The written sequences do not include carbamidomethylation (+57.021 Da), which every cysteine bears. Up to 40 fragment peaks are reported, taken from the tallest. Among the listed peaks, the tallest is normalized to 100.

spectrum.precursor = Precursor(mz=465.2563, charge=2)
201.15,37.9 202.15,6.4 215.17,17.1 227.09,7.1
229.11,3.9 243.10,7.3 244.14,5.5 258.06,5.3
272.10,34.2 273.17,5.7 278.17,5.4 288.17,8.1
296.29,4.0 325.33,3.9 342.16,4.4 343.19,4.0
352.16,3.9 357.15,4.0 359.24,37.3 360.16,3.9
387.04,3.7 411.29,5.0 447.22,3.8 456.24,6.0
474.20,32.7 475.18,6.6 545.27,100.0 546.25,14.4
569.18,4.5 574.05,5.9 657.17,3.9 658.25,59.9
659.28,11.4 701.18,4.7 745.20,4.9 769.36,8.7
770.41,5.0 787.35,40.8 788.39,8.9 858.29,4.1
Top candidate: AAEIADAIR - 0.99
Modified residues: none; Precursor error: +0.3 ppm; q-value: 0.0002; Source protein: Transcriptional regulatory protein LiaR (liaR, O32197); Residues: 108-116; Taxon: Bacillus subtilis; Observed mass: 928.498 Da; Stretches of unproven order: I8-R9
Explained peaks:
201.15,37.9[unassigned] 202.15,6.4[unassigned] 215.17,17.1[unassigned] 227.09,7.1[unassigned]
229.11,3.9[unassigned] 243.10,7.3[unassigned] 244.14,5.5[unassigned] 258.06,5.3[unassigned]
272.10,34.2[b3] 273.17,5.7[unassigned] 278.17,5.4[unassigned] 288.17,8.1[y2]
296.29,4.0[unassigned] 325.33,3.9[unassigned] 342.16,4.4[y3-NH3] 343.19,4.0[unassigned]
352.16,3.9[unassigned] 357.15,4.0[a4] 359.24,37.3[y3] 360.16,3.9[y3 iso1]
387.04,3.7[unassigned] 411.29,5.0[unassigned] 447.22,3.8[unassigned] 456.24,6.0[unassigned]
474.20,32.7[y4] 475.18,6.6[y4 iso1] 545.27,100.0[y5] 546.25,14.4[y5 iso1]
569.18,4.5[unassigned] 574.05,5.9[unassigned] 657.17,3.9[unassigned] 658.25,59.9[y6]
659.28,11.4[y6 iso1] 701.18,4.7[unassigned] 745.20,4.9[unassigned] 769.36,8.7[y7-H2O]
770.41,5.0[unassigned] 787.35,40.8[y7] 788.39,8.9[y7 iso1] 858.29,4.1[unassigned]

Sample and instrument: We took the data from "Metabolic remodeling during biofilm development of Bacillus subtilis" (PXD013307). Species sampled: Bacillus subtilis subsp. subtilis NCIB 3610 = ATCC 6051 = DSM 10. Sample details: strain: NCIB 3610; material: pellicle biofilm cells; time: 28 h. Protease used: trypsin. Precursors were fragmented using HCD. MS2 resolution: low (0.5 m/z tolerance).